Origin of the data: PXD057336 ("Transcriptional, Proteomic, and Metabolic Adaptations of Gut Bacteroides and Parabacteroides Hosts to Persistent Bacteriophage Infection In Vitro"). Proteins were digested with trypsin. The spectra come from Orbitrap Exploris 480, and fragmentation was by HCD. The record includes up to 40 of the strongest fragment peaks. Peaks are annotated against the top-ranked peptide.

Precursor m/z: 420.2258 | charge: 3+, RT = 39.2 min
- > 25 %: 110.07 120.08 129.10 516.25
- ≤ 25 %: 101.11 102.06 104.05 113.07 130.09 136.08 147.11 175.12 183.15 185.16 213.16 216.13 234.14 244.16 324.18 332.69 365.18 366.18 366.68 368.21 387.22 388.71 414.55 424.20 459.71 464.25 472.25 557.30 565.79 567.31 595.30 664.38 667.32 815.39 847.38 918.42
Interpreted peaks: y1 +K 147.11, y2 +S 234.14, y3 +M 365.18, y4 +V 464.25, y5 +M 595.30, y6++ +H 366.68, y7 +D 847.38, y7++ 424.20, y8 +A 918.42, y8++ 459.71, y9++ +I 516.25, y10++ +V 565.79, b6 664.38, b6++ 332.69, y1-H2O 129.10, y1-NH3 130.09, y2-H2O 216.13, b6-NH3++ 324.18, a1 101.11, precursor-NH3+++ 414.55, internal VI-CO 185.16, internal VI 213.16, imm(M) 104.05, imm(H) 110.07
Likeliest peptide: KVIADHMVMSK (99%)
PTMs: none; Calculated monoisotopic mass: 1257.6573 Da; Precursor mass error: -1.4 ppm; Explained intensity: 67%; Measured neutral mass: 1257.656 Da; Residues whose order the peaks leave open: none